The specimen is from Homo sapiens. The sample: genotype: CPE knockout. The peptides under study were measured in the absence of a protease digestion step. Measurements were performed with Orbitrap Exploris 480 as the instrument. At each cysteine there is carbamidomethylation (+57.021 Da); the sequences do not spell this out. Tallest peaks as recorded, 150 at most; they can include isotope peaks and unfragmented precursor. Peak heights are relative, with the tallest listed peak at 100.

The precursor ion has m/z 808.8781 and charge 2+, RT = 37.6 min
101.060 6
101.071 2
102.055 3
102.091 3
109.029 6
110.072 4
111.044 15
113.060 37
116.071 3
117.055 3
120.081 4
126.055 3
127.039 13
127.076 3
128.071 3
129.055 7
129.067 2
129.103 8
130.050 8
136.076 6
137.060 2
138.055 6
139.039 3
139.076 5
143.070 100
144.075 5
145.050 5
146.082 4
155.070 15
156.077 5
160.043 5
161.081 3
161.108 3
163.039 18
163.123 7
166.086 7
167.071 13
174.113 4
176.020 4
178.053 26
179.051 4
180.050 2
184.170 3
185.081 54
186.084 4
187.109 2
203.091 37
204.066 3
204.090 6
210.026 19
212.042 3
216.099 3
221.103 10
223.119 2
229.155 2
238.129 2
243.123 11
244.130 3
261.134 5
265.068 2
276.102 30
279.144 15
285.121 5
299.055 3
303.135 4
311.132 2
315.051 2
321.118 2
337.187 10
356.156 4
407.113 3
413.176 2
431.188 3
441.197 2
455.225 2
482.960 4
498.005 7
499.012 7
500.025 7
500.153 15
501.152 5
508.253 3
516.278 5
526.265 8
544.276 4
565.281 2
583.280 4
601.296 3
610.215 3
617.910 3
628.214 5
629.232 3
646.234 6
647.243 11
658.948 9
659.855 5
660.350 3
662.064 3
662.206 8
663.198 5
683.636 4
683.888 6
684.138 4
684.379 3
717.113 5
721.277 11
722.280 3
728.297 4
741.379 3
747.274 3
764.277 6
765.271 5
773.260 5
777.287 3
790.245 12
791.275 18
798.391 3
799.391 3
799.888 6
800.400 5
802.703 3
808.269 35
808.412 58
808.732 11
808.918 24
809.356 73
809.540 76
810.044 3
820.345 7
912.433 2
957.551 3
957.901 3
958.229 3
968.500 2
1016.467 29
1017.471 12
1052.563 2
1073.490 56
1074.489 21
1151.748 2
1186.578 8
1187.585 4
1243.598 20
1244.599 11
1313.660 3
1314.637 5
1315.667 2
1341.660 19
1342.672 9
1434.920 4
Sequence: GASSAGLGPVVRCEPC
P(correct): 99%
Other contenders: none in contention
Modified residues: only the fixed ones | Bond coverage: 11 of 15 | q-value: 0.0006
Annotated peaks: 101.07 [a2] | 102.06 [immonium E] | 129.07 [b2] | 179.05 [y1] | 216.10 [b3] | 276.10 [y2] | 285.12 [b4-H2O] | 303.14 [b4] | 356.16 [b5-H2O] | 413.18 [b6-H2O] | 431.19 [b6] | 516.28 [a7] | 526.27 [b7-H2O] | 544.28 [b7] | 583.28 [b8-H2O] | 601.30 [b8] | 721.28 [y5] | 722.28 [y5 iso1] | 820.35 [y6] | 1016.47 [y8] | 1017.47 [y8 iso1] | 1073.49 [y9] | 1074.49 [y9 iso1] | 1186.58 [y10] | 1187.59 [y10 iso1] | 1243.60 [y11] | 1244.60 [y11 iso1] | 1313.66 [a14] | 1314.64 [y12] | 1341.66 [b14] | 1342.67 [b14 iso1]